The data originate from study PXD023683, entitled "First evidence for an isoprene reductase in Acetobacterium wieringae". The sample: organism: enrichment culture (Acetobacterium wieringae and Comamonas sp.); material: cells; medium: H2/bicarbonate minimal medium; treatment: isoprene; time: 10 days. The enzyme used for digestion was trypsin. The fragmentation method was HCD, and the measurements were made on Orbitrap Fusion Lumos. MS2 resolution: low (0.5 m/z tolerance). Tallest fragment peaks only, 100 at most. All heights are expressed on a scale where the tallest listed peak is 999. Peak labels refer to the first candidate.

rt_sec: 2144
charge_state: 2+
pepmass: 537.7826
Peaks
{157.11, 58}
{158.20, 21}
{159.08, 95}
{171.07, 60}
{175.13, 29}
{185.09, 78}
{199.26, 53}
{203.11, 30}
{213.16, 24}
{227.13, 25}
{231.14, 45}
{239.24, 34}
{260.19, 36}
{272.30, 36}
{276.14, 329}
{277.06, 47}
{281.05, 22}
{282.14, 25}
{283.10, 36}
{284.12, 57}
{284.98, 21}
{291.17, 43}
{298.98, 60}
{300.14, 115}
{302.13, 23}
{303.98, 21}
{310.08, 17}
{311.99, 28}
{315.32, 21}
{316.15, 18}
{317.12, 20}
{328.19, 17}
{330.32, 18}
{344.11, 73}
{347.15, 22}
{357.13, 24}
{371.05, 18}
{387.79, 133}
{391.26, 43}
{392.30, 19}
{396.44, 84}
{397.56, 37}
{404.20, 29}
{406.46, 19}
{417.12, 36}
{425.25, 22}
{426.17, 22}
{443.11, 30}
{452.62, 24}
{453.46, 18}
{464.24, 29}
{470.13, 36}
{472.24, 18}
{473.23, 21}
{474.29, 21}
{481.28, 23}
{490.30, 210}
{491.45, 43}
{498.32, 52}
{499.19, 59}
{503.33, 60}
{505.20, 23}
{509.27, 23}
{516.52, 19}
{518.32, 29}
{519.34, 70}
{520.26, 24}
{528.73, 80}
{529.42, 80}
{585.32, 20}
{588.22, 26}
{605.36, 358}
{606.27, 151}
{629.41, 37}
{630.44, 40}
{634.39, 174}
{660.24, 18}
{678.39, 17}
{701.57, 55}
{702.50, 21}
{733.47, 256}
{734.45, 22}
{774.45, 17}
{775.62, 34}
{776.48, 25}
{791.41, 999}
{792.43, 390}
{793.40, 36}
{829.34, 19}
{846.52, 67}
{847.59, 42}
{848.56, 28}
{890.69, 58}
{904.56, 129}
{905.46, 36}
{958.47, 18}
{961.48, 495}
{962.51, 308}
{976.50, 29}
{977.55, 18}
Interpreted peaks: 175.13 y1 | 276.14 y2 | 391.26 y3 | 490.30 y4 | 605.36 y5 | 791.41 y6 | 396.44 y6(2+) | 904.56 y7 | 961.48 y8 | 171.07 b2 | 585.32 b5 | 157.11 y1-18 | 473.23 y4-17 | 528.73 prec-18(2+) | 159.08 imm W | 491.45 y4 13C | 606.27 y5 13C | 792.43 y6 13C | 905.46 y7 13C | 962.51 y8 13C
Top candidate: IGIWDVDTR (99%)
PTMs: none | Chemical formula: C48H75N13O15 | Calculated mass: 1073.5506 Da | Precursor mass error: +0.1 ppm | Share of listed intensity explained: 56% | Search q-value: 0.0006